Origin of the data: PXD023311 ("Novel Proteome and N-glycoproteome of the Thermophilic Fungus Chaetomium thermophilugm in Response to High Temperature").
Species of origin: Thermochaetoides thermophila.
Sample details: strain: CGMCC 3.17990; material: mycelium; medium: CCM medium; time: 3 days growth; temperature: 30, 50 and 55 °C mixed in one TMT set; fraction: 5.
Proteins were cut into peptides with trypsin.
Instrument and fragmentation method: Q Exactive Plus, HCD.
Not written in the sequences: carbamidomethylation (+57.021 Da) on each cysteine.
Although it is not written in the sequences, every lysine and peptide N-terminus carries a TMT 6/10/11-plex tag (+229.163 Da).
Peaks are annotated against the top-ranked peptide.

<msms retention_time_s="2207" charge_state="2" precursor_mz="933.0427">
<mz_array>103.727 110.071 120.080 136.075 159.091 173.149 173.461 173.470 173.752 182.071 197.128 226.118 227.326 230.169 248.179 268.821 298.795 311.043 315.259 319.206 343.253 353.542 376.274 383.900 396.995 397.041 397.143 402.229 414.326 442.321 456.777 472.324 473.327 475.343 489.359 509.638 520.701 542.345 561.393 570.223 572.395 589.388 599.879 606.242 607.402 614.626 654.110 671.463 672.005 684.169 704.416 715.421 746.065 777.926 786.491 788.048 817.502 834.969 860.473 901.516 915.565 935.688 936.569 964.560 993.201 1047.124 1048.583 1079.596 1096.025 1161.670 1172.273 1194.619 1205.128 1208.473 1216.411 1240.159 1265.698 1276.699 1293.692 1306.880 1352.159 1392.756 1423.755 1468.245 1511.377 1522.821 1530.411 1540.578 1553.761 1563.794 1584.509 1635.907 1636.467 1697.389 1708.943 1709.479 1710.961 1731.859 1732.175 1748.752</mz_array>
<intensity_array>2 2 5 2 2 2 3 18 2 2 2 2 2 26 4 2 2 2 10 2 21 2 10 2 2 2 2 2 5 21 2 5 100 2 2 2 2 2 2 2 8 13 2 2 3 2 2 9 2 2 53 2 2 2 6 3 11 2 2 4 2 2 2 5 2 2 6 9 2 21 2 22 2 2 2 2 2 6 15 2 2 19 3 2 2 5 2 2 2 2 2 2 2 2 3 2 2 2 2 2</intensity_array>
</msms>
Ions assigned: imm(F) at 120.08, internal VP at 197.13, cleaved tag at 230.17, a1 at 315.26, b1 at 343.25, y1 at 376.27, a2 at 414.33, b2 at 442.32, y2 at 473.33, a3 at 561.39, y3 at 572.40, b3 at 589.39, y4 at 671.46, b4 at 704.42, y5 at 786.49, b5 at 817.50, y6 at 901.52, a6 at 936.57, b6 at 964.56, y7 at 1048.58, b7 at 1079.60, y8 at 1161.67, b8 at 1194.62, a9 at 1265.70, y9 at 1276.70, b9 at 1293.69, b10 at 1392.76, y10 at 1423.76, y11 at 1522.82
Candidate sequences: {"IVFN[+0.9840]LFDDVVPK": "firm, 99%"}
PTMs: deamidation on N4; Molecular formula: C84[13C]8H143N15[15N]2O23; Precursor error: -2.3 ppm; Protein: Peptidyl-prolyl cis-trans isomerase (CTHT_0055370, G0SBZ8); Measured neutral mass: 1864.071 Da; Order not fixed by the main ion series: none